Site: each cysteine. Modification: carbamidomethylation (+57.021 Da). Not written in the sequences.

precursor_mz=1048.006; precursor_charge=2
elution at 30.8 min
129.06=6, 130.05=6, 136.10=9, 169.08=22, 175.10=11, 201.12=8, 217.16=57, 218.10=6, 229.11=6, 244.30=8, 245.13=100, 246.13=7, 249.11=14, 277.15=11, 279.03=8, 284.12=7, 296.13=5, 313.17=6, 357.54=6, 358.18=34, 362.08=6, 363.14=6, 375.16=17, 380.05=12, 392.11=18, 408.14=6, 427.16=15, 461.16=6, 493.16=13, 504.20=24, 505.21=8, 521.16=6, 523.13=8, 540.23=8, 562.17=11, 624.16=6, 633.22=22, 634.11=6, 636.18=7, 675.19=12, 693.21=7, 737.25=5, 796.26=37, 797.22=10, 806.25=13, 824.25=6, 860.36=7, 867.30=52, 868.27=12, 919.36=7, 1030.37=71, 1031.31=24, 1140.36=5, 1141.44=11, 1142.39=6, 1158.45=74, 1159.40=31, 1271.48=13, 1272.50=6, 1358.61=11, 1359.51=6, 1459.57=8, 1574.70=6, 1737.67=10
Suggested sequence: LMIYDTSIQYAYEESLR
How sure: confident
PTMs: none; Molecular formula: C94H143N21O31S; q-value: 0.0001; Order not shown by the fragments: L1-M2, S15-L16
Peak annotations:
- 136.10: immonium Y
- 175.10: y_1
- 217.16: a_2
- 245.13: b_2
- 358.18: b_3
- 375.16: y_3
- 493.16: a_4
- 504.20: y_4
- 505.21: y_4 13C
- 521.16: b_4
- 633.22: y_5
- 634.11: y_5 13C
- 737.25: b_6
- 796.26: y_6
- 797.22: y_6 13C
- 806.25: b_7-H2O
- 824.25: b_7
- 860.36: y_14-H2O^2
- 867.30: y_7
- 868.27: y_7 13C
- 919.36: b_8-H2O
- 1030.37: y_8
- 1031.31: y_8 13C
- 1140.36: y_9-H2O
- 1141.44: y_9-NH3
- 1142.39: y_9-NH3 13C
- 1158.45: y_9
- 1159.40: y_9 13C
- 1271.48: y_10
- 1272.50: y_10 13C
- 1358.61: y_11
- 1359.51: y_11 13C
- 1459.57: y_12
- 1737.67: y_14

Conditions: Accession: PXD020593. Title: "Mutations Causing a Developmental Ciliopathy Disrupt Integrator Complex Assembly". The study's record names Drosophila melanogaster and Homo sapiens. The sample: strain: S2. The proteins were cleaved with trypsin. The measurements were made on Orbitrap Fusion. Expect fragment mass errors of up to 0.5 m/z.